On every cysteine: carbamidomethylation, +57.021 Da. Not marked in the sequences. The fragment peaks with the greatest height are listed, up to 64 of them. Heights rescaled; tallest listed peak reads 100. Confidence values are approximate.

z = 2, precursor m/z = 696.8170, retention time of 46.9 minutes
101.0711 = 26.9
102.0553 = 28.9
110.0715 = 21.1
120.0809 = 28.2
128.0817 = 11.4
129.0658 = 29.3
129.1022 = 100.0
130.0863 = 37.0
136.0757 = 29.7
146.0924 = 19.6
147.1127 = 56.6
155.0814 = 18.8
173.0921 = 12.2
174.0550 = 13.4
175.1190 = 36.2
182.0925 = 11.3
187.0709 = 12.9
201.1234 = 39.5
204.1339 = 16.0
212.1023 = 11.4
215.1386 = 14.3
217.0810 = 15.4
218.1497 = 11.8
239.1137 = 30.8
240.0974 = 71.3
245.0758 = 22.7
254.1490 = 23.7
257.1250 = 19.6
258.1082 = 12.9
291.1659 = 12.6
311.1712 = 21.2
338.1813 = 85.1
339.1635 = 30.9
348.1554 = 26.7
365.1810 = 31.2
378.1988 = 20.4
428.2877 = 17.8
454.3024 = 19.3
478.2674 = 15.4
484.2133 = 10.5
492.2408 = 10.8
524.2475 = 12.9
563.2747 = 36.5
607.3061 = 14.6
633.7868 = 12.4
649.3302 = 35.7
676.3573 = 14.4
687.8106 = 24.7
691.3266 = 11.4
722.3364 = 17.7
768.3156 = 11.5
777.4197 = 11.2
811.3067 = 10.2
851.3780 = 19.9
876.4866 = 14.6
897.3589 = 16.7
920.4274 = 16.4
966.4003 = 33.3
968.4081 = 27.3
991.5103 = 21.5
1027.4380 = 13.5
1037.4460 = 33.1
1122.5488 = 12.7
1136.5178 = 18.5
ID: QQVADEDEIW[Dioxidation]K - 0.90
Calculated monoisotopic mass: 1391.6205 Da | Precursor mass error: -0.7 ppm | Share of listed intensity explained: 53% | Cleavages seen: 9 of 10 | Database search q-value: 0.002 | Source protein: Protein PRRC2C (PRRC2C, Q9Y520) | Protein's organism: Homo sapiens
Explained peaks: a1 at 101.0711 | Imm-E at 102.0553 | y1-H2O at 129.1022 | y1-NH3 at 130.0863 | y1 at 147.1127 | int. AD at 187.0709 | int. DE-CO at 217.0810 | b2-H2O at 239.1137 | b2-NH3 at 240.0974 | int. DE at 245.0758 | b2 at 257.1250 | b3-H2O at 338.1813 | b3-NH3 at 339.1635 | y2-NH3 at 348.1554 | y2 at 365.1810 | y3 at 478.2674 | b5-H2O at 524.2475 | y4 at 607.3061 | precursor-H2O 2+ at 687.8106 | y5 at 722.3364 | b7-H2O at 768.3156 | y6 at 851.3780 | b8-H2O at 897.3589 | y7 at 966.4003 | y8 at 1037.4460 | y9 at 1136.5178

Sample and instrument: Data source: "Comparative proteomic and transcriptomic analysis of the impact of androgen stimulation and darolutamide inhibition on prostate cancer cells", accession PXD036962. The sample was prepared from Homo sapiens. Recorded for this sample: strain: VCaP; material: prostate cancer cell line. The protease here was trypsin. The instrument was Q Exactive Plus, and the fragmentation method was HCD.